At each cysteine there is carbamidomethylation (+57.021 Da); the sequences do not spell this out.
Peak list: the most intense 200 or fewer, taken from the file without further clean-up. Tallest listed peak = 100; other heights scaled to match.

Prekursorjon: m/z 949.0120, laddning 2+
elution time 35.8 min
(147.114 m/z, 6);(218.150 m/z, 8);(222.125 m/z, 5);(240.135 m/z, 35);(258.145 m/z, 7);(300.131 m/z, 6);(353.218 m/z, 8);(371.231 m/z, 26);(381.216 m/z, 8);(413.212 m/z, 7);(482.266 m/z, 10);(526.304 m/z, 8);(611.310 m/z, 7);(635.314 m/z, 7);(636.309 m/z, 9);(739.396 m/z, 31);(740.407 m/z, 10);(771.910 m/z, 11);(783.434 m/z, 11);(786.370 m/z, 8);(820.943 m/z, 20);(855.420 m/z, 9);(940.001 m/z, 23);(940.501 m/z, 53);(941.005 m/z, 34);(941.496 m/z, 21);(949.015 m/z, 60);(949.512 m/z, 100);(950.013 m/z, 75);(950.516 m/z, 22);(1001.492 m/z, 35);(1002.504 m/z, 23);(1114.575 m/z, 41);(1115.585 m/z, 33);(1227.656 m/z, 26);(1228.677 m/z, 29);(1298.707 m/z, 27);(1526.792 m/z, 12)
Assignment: EKLNNAILFDKETYAK
Conf.: high
Competing matches: none in contention
Formula: C86H137N21O27
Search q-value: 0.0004
Taxon: Dictyostelium discoideum
Residues the ladder does not order: E1-K2, F9-D10
Matched peaks:
147.114 y1
218.150 y2
240.135 b2-H2O
258.145 b2
300.131 int NNA
353.218 b3-H2O
371.231 b3
381.216 y3
413.212 int LNNA
482.266 y4
611.310 y5
739.396 y6
783.434 b7
940.001 parent-H2O 2+
940.501 parent-NH3 2+
941.005 parent-NH3 2+ isotope
949.015 parent 2+
949.512 parent 2+ isotope
950.013 parent 2+ 2nd isotope
950.516 parent 2+ 3rd isotope
1001.492 y8
1002.504 y8 isotope
1114.575 y9
1115.585 y9 isotope
1227.656 y10
1298.707 y11
1526.792 y13

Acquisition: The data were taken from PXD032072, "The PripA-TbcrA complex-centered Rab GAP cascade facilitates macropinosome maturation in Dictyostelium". The sample material stems from Dictyostelium discoideum. Digestion of the proteins employed trypsin. MS/MS on Q Exactive, fragmentation by HCD.